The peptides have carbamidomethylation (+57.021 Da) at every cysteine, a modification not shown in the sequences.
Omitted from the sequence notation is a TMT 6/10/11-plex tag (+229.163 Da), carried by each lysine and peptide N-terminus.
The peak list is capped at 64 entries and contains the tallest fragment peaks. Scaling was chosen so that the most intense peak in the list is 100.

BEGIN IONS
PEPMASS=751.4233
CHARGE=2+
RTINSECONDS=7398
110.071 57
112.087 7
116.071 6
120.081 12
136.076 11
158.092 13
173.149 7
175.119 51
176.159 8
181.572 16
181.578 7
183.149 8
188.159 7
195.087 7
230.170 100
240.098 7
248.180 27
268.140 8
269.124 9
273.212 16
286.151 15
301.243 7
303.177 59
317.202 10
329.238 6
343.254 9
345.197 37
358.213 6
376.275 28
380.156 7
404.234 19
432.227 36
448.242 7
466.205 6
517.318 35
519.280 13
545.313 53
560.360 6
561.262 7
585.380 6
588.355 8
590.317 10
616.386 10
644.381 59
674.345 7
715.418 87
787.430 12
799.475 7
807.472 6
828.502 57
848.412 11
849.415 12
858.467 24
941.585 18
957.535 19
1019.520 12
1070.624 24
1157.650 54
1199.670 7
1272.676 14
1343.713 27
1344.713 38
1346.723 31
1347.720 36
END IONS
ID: DSLVALLEEQR (0.99)
Monoisotopic mass: 1500.8351 Da
Bond coverage: 10 of 10
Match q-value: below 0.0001
Source protein: [F-actin]-monooxygenase MICAL3 (Mical3, Q8CJ19)
Species: Mus musculus
Measured neutral mass: 1500.832 Da
Fragment matches: tag ion = 230.170, b(5)+ = 715.418, b(4)+ = 644.381, y(2)+ = 303.177, b(6)+ = 828.502, y(10)+ = 1157.650, b(3)+ = 545.313, y(1)+ = 175.119, b(1)+ = 345.197, b(2)+ = 432.227, a(3)+ = 517.318, y(7)+ = 858.467, b(8)+ = 1070.624, a(2)+ = 404.234, y(8)+ = 957.535, b(7)+ = 941.585, y(2)-NH3+ = 286.151, y(1)-NH3+ = 158.092, y(6)+ = 787.430, a(4)+ = 616.386, a(1)+ = 317.202, y(5)+ = 674.345, y(4)+ = 561.262, b(9)+ = 1199.670, R-NH3 immonium = 112.087

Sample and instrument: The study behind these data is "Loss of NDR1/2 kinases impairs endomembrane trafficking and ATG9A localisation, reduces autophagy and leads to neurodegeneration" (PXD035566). Origin (species): Mus musculus. Sample conditions: strain: C57BL/6J background; material: hippocampus; time: postnatal day 20; extract: total proteome (phospho-enrichment flow-through), high-pH reversed-phase fraction; tmt mix: 5 control and 5 Ndr1/2 double knockout hippocampi; fraction: high-pH fraction 4. The proteins underwent trypsin digestion. Spectra were acquired by HCD fragmentation; the instrument was Orbitrap Eclipse.